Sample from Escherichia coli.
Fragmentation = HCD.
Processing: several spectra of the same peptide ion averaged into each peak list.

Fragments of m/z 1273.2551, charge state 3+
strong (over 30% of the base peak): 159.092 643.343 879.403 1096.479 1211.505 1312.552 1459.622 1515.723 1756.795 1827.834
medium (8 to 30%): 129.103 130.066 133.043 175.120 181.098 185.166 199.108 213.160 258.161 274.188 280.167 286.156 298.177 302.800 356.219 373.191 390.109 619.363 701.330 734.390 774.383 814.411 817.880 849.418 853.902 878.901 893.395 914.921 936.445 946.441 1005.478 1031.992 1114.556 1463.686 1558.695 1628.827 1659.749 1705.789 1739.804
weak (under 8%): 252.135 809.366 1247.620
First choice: VLC[+57.0215]GGDVLKGDSFDNGAWVAPTVFTDC[+57.0215]SDDMTIVR, confident, 99%
Theoretical neutral mass: 3816.7433 Da
Share of listed intensity explained: 77%
Cleavages seen: 23 of 34
Peak labels:
133.043	imm. C(cam)
159.092	imm. W
175.120	y1+
181.098	internal PT-H2O
185.166	a2+
199.108	internal PT
213.160	b2+
258.161	internal WV-CO
274.188	y2+
280.167	internal PTV-H2O
286.156	internal WV
298.177	internal PTV
373.191	b3+
390.109	internal C[+57.0215]GGD
619.363	y5+
701.330	b7+
734.390	y6+
809.366	b16-NH3++
814.411	b8+
817.880	b16++
849.418	y7+
878.901	y15++
879.403	y15++ isotope
936.445	y8+
946.441	b18++
1096.479	y9+
1114.556	b11+
1211.505	y10+
1312.552	y11+
1459.622	y12+
1463.686	b14+
1558.695	y13+
1659.749	y14+
1705.789	b17+
1756.795	y15+
1827.834	y16+